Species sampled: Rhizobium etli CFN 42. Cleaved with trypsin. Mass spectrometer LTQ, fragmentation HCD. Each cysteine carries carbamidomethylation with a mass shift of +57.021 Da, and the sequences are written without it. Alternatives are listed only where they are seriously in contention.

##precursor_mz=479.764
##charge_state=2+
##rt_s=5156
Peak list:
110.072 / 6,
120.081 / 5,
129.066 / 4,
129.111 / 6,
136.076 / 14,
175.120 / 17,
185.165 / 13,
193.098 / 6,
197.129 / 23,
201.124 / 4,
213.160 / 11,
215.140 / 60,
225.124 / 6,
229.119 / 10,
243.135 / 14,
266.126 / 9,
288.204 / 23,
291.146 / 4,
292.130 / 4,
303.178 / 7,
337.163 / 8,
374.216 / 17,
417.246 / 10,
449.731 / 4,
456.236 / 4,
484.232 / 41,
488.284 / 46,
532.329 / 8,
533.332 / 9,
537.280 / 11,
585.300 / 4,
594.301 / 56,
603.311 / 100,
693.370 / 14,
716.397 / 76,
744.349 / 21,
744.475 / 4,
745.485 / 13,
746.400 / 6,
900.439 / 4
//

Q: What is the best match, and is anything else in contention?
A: EIIDAELR
Confidence: firm

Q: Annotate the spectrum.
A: y1 175.120 | internal ID-CO 201.124 | a2 215.140 | b2-H2O 225.124 | internal ID 229.119 | b2 243.135 | y2 288.204 | y3 417.246 | y4 488.284 | y5-H2O 585.300 | y5 603.311 | y6 716.397
Further peaks fit a co-eluting peptide: HQAFPYVGYAAGR [z=3] - b2 266.126 | y3 303.178 | b3 337.163 | y4 374.216 | b4 484.232 | y5 537.280 | y6 594.301 | y7 693.370 | b6 744.349 | b8 900.439